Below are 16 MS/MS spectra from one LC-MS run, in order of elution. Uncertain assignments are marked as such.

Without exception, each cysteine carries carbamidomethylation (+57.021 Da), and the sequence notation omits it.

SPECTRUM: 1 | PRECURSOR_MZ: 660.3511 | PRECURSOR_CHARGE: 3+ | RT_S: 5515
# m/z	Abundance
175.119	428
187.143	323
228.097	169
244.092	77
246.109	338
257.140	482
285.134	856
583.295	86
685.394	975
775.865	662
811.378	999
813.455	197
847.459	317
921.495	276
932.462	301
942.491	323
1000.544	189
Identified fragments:
* 175.119 = y1
* 257.140 = a2
* 285.134 = b2
* 583.295 = b9(2+)
* 685.394 = y6
* 813.455 = y7
* 847.459 = y14(2+)
* 942.491 = y8
Interpretation: HFMLKEIHEQPSVVQR at M+1
How sure: 0.90
Could also be: none found
Mods: none
Cleavages seen: 5 of 15
Source protein: Glutamine--fructose-6-phosphate aminotransferase [isomerizing] (glmS, Q88BX8)
Order not fixed by the main ion series: H1-F2, M3-H8, P11-Q15

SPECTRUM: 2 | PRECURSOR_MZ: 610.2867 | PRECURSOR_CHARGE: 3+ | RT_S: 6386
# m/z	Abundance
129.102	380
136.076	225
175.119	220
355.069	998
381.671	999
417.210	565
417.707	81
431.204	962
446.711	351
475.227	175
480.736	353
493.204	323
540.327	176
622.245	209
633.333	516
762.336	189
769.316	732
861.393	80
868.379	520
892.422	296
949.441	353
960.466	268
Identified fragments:
* 129.102 = y1-18
* 381.671 = b7(2+)
* 431.204 = b8(2+)
* 475.227 = y8-18(2+)
* 480.736 = b9(2+)
* 493.204 = y4
* 622.245 = y5
* 762.336 = b7
* 769.316 = y6
* 861.393 = b8
* 868.379 = y7
* 949.441 = y8-18
* 960.466 = b9
Interpretation: LAMHGHDVVVFEACDK at M+1
How sure: 0.90
Could also be: none found
Mods: only the fixed ones
Cleavages seen: 6 of 15
Source protein: dihydrouracil dehydrogenase (NAD(+)) (pydX, Q88FQ1)
Order not fixed by the main ion series: L1-D7, A13-K16

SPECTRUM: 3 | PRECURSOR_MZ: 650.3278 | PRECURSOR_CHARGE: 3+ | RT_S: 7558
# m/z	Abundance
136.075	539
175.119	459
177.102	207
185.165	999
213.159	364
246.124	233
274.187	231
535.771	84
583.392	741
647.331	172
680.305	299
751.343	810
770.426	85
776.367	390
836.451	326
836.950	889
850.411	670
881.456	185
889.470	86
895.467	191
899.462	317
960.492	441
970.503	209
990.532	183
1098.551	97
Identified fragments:
* 185.165 = a2
* 213.159 = b2
* 680.305 = y5
* 751.343 = y6
* 770.426 = b7
* 776.367 = b14-18(2+)
* 850.411 = y7
* 881.456 = b8-18
* 899.462 = b8
* 970.503 = b9
* 1098.551 = b10
Interpretation: VLTRDGQEAQVAWDTMK at M+1
How sure: 0.90
Could also be: none found
Mods: none
Cleavages seen: 7 of 16
Source protein: Penicillin-binding protein 1A (mrcA, Q88CU6)
Order not fixed by the main ion series: V1-L2, T3-Q7, W13-K17

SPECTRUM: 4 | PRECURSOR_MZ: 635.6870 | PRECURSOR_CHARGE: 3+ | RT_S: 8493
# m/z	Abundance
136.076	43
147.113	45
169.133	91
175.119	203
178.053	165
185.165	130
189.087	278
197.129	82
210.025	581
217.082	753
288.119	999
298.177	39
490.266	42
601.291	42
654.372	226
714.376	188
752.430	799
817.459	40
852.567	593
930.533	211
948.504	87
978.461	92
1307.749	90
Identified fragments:
* 136.076 = imm(Y)
* 169.133 = internal PV-28
* 175.119 = y1
* 189.087 = a2
* 197.129 = internal PV
* 217.082 = b2
* 288.119 = b3
* 298.177 = internal PVT
* 654.372 = y11(2+)
* 714.376 = b13-18(2+)
* 752.430 = y13(2+)
* 817.459 = y7
* 930.533 = y8
* 1307.749 = y11
Interpretation: SEALPVTYIIDDKGKVR at M+1
How sure: 0.90
Could also be: none found
Mods: none
Cleavages seen: 7 of 16
Source protein: Thioredoxin (PP_1646, Q88MC7)
Order not fixed by the main ion series: S1-E2, P5-V6, T7-I9, D11-V16

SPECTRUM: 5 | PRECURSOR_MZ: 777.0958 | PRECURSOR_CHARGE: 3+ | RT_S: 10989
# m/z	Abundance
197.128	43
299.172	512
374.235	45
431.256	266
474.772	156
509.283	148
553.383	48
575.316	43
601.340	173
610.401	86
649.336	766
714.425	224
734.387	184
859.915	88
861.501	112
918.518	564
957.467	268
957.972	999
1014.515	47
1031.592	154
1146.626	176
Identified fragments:
* 299.172 = internal LNA
* 374.235 = b7(2+)
* 431.256 = b8(2+)
* 474.772 = b9(2+)
* 509.283 = b10-18(2+)
* 553.383 = b5
* 601.340 = y6
* 610.401 = b6
* 649.336 = b12(2+)
* 714.425 = y7
* 734.387 = b14(2+)
* 861.501 = b8
* 918.518 = y9
* 1031.592 = y10
* 1146.626 = y11
Interpretation: RAILVGHNSSFDLGFLNAAVAR at M+1
How sure: 0.90
Could also be: none found
Mods: none
Cleavages seen: 11 of 21
Source protein: Ribonuclease T (rnt, Q88NW8)
Order not fixed by the main ion series: R1-V5, S10-F11, N17-R22

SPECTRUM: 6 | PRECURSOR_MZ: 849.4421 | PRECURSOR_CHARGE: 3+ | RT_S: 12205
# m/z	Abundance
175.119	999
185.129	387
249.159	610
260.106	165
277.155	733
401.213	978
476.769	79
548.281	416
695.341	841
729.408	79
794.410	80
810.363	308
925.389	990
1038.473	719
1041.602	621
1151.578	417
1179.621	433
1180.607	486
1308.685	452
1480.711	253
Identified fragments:
* 175.119 = y1
* 185.129 = internal LA
* 401.213 = y3
* 476.769 = b8(2+)
* 548.281 = y4
* 695.341 = y5
* 794.410 = y6
* 1151.578 = y10
* 1480.711 = y13
Interpretation: QLRQGLQQLAEEGATQVFFPER at M+1
How sure: 0.90
Could also be: none found
Mods: none
Cleavages seen: 8 of 21
Source protein: Peptide chain release factor 3 (prfC, Q88PH8)
Order not fixed by the main ion series: Q1-Q8, A10-E12, G13-Q16, P20-E21

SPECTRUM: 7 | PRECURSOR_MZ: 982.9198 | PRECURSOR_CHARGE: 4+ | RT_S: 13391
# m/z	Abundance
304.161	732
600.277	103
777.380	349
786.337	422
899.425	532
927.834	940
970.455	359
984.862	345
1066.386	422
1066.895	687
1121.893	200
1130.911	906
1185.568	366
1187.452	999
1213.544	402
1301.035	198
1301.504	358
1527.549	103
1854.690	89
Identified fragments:
* 304.161 = y2
* 600.277 = b5
* 777.380 = b14(2+)
* 786.337 = b7
* 899.425 = b8
* 927.834 = y16(2+)
* 970.455 = b9
* 984.862 = y17(2+)
* 1066.386 = y18(2+)
* 1066.895 = y18(2+)+i
* 1121.893 = y19-18(2+)
* 1130.911 = y19(2+)
* 1187.452 = y20(2+)
* 1213.544 = b11
* 1301.035 = y22(2+)
* 1527.549 = y13
* 1854.690 = y16
Interpretation: AHDYIADLADQLNLIEYNPDDGGHYYDDDEGDER at M+2
How sure: 0.90
Could also be: none found
Mods: none
Cleavages seen: 13 of 33
Source protein: Uncharacterized protein (PP_0641, Q88Q57)
Order not fixed by the main ion series: A1-I5, A6-D7, D10-Q11, N13-L14, P19-D21, G22-D32, E33-R34

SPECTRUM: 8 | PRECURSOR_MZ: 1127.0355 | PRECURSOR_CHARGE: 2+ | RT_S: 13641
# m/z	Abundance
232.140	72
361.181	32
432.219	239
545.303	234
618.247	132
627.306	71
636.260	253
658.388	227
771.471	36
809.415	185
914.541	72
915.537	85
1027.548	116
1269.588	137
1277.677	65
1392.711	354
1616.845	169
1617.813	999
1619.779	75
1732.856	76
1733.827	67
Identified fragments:
* 232.140 = y2
* 361.181 = y3
* 432.219 = y4
* 545.303 = y5
* 618.247 = b7-18
* 636.260 = b7
* 658.388 = y6
* 771.471 = y7
* 809.415 = y14(2+)
* 1277.677 = y11
* 1392.711 = y12
* 1617.813 = y14
* 1732.856 = y15
Interpretation: TGAGSFDPQN[Deamidated]DDYLILLAEGR
How sure: 0.90
Could also be: TGAGSFDPQ[Deamidated]NDDYLILLAEGR (0.05)
These differ only in where the modification sits.
Mods: deamidation on N10
Error: -1.4 ppm
Cleavages seen: 10 of 20
Source protein: Adenosylhomocysteinase (ahcY, A5WA09)
Order not fixed by the main ion series: T1-F6, P8-Q9, D11-L14, G20-R21

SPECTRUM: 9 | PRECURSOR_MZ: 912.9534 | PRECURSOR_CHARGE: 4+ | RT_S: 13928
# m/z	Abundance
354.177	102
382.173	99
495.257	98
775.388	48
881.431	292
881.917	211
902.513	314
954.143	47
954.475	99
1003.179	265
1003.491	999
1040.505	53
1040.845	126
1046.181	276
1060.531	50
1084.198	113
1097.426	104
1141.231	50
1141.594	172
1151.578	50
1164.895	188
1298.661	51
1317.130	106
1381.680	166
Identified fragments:
* 382.173 = b5-17
* 495.257 = b6-17
* 775.388 = y13(2+)
* 881.431 = y15(2+)
* 954.143 = y25(3+)
* 954.475 = y25(3+)+i
* 1003.179 = y26(3+)
* 1003.491 = y17(2+)
* 1046.181 = y27(3+)
* 1151.578 = y10
* 1298.661 = y11
* 1317.130 = y23(2+)
Interpretation: GVAGNIEFVQADAEKLPFPDNHFDCVTIAFGLR at M+1
How sure: 0.80
Could also be: GVAGN[Deamidated]IEFVQADAEKLPFPDNHFDCVTIAFGLR (0.05)
Either deamidation, or the instrument picked a heavier isotope.
Source protein: Ubiquinone/menaquinone biosynthesis C-methyltransferase UbiE (ubiE, Q88D17)

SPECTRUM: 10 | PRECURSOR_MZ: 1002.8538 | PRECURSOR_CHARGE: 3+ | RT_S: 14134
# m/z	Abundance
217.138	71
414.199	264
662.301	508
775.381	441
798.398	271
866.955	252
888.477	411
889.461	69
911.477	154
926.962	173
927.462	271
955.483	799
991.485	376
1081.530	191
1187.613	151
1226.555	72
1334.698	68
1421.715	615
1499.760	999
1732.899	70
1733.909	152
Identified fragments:
* 414.199 = b4
* 798.398 = b8
* 911.477 = b9
* 926.962 = y16(2+)
* 927.462 = y16(2+)+i
* 955.483 = y17(2+)
* 1499.760 = y13
Interpretation: DVQALAEALLAGPQQPGDLTTLQAYHQR at M+2
How sure: 0.55
Could also be: none found

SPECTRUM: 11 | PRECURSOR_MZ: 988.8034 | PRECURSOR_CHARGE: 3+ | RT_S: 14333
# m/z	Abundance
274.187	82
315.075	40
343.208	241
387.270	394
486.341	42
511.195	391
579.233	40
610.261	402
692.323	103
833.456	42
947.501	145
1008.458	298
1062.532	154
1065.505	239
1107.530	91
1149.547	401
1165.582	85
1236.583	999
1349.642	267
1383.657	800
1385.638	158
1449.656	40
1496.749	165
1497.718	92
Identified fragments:
* 274.187 = y2
* 387.270 = y3
* 486.341 = y4
* 579.233 = b5
* 692.323 = b6
* 1449.656 = b13
Interpretation: GYEQTLEEVTNNALFSSDNSEM[Oxidation]VLVR at M+3
How sure: 0.55
Could also be: none found

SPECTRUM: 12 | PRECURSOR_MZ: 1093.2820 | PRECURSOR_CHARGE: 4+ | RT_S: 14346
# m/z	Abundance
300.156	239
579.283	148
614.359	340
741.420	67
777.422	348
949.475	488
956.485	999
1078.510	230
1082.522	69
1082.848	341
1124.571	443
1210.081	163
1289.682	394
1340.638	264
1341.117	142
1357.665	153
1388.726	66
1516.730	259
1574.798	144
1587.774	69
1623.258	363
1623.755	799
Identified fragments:
* 300.156 = b3
* 614.359 = y6
* 777.422 = y7
* 949.475 = y9
* 1078.510 = y10
* 1082.522 = y29(3+)
* 1082.848 = y29(3+)+i
* 1124.571 = b10
* 1340.638 = y24(2+)
* 1623.258 = y29(2+)
* 1623.755 = y29(2+)+i
Interpretation: EAVFVAEQHIPPELEFDSEDQDALHFLALEGDYPIGTAR at M+1
How sure: 0.55
Could also be: EAVFVAEQHIPPELEFDSEDQ[Deamidated]DALHFLALEGDYPIGTAR (0.05)
Either deamidation, or the instrument picked a heavier isotope.

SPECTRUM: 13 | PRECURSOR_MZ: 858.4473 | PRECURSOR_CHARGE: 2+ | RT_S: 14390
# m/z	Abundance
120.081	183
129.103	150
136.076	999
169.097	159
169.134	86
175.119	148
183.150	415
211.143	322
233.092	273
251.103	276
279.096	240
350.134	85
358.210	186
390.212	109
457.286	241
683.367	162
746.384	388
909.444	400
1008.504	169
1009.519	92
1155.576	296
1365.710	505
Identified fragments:
* 120.081 = imm(F)
* 129.103 = y1-18
* 136.076 = imm(Y)
* 183.150 = internal PL-28
* 211.143 = internal PL
* 233.092 = b2-18
* 251.103 = b2
* 350.134 = internal YGE
* 358.210 = internal PLF
* 390.212 = y3
* 683.367 = y12(2+)
* 746.384 = y7
* 909.444 = y8
* 1008.504 = y9
* 1155.576 = b10
* 1365.710 = y12
Interpretation: YSVPLFVYGEGLWGK at M+1
How sure: 0.99
Could also be: none found
Mods: none
Cleavages seen: 7 of 14
Source protein: Chaperone protein (PP_2361, Q88KC9)
Order not fixed by the main ion series: Y1-S2, P4-F6, G9-E10, G11-L12, W13-K15

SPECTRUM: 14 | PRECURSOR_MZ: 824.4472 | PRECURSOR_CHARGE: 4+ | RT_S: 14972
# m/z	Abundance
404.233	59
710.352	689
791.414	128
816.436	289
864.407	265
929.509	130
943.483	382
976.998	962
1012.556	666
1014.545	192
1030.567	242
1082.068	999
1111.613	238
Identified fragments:
* 404.233 = y3
* 816.436 = b7
* 929.509 = b8
* 943.483 = y8
* 976.998 = y18(2+)
* 1012.556 = b9-18
* 1030.567 = b9
* 1082.068 = y20(2+)
* 1111.613 = b10-18
Interpretation: LFLHAYALTVPLPDGGELKLEAPVDEVWAK at M+3
How sure: 0.90
Could also be: none found
Mods: none
Cleavages seen: 7 of 29
Source protein: Pseudouridine synthase (rluC, A0A140FW35)
Order not fixed by the main ion series: L1-A7, P11-L12, P13-A22, P23-V27, W28-K30

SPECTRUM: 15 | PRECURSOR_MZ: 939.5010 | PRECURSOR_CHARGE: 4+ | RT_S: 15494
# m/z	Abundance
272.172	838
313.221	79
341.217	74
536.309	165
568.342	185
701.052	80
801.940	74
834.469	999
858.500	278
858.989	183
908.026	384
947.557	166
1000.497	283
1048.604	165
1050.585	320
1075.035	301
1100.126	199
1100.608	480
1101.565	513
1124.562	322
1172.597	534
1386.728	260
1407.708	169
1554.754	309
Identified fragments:
* 341.217 = internal INI
* 536.309 = y4
* 801.940 = b15(2+)
* 834.469 = y7
* 858.500 = b16(2+)
* 908.026 = b17(2+)
* 947.557 = y8
* 1048.604 = y9
* 1050.585 = b20(2+)
* 1100.126 = b21(2+)
* 1124.562 = y20-17(2+)
* 1407.708 = y12
* 1554.754 = y13
Interpretation: IKINEGTVAAIQHINIVGNNVFDDETLGQLFELK at M+2
How sure: 0.85
Could also be: none found
Mods: none
Cleavages seen: 10 of 33
Source protein: Outer membrane protein assembly factor BamA (bamA, Q88HI4)
Order not fixed by the main ion series: I1-N15, G18-N20, D23-E25, G28-L30, F31-K34

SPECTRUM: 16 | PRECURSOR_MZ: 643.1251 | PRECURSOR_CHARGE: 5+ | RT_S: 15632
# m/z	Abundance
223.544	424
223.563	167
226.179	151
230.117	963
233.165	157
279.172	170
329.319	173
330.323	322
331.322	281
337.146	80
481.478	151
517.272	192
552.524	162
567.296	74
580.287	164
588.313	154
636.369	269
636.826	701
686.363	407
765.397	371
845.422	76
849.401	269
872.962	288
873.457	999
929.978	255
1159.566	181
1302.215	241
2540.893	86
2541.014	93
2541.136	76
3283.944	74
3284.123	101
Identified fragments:
* 233.165 = a2
* 580.287 = b10(2+)
* 636.369 = y6
* 636.826 = b11(2+)
* 686.363 = b12(2+)
* 845.422 = y17-18(2+)
* 1159.566 = b10
Interpretation: LFQEDPKTEAIVMIGEIGGSAEEEAAAYIK at M+2
How sure: 0.60
Could also be: none found

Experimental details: Sample: Pseudomonas putida KT2440. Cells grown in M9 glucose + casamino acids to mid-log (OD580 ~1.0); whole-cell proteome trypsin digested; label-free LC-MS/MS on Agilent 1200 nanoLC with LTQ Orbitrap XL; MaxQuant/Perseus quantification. Experimental condition: strain: PaW85 (KT2440 isogenic); material: whole cells; genotype: wild type; medium: M9 glucose + casamino acids; time: mid-log phase. Enzymatic digestion was performed using trypsin. Spectra from LTQ Orbitrap XL.